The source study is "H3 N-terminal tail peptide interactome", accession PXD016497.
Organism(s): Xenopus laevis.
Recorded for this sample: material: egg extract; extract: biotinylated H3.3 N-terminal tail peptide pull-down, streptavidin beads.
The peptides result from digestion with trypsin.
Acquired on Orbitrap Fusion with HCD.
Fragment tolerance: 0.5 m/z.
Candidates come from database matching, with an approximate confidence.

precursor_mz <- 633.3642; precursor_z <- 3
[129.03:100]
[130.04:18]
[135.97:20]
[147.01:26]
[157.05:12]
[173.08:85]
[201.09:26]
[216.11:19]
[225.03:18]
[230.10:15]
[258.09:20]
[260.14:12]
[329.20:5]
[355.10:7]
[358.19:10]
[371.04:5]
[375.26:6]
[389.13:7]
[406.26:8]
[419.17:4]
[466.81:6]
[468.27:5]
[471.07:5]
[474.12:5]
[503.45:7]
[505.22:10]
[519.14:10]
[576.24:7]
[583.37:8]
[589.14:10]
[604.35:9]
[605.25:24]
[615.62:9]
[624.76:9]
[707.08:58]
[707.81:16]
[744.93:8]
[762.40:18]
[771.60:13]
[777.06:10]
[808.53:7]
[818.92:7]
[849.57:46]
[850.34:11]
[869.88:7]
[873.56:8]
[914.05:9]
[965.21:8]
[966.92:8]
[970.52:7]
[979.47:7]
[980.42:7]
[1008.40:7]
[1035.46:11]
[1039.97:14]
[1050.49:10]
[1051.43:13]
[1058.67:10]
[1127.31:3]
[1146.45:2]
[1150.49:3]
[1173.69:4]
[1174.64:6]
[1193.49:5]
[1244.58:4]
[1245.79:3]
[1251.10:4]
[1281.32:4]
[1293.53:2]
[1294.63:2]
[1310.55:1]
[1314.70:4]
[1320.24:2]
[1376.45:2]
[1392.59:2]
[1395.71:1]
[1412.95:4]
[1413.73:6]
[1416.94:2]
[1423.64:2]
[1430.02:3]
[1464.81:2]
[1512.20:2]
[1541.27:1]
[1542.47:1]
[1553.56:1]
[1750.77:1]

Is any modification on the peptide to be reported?
No modifications to list.

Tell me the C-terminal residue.
Lysine (K).

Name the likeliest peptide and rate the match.
TVGVEPAADGKGVIVVMKK (confidence 0.99)

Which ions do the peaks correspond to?
| m/z | ion |
|---|---|
| 129.03 | y1-H2O |
| 147.01 | y1 |
| 173.08 | a2 |
| 201.09 | b2 |
| 230.10 | a3 |
| 258.09 | b3 |
| 389.13 | y3-NH3 |
| 406.26 | y3 |
| 468.27 | b5-H2O |
| 505.22 | y4 |
| 583.37 | b6 |
| 604.35 | y5 |
| 707.08 | y14 2+ |
| 762.40 | y15-H2O 2+ |
| 771.60 | y15 2+ |
| 849.57 | y17 2+ |
| 873.56 | y8 |
| 1008.40 | b11-NH3 |
| 1058.67 | y10 |
| 1173.69 | y11 |
| 1244.58 | y12 |
| 1412.95 | y14 |

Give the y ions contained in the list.
y1, y3, y4, y5, y8, y10, y11, y12, y14, y15 and y17.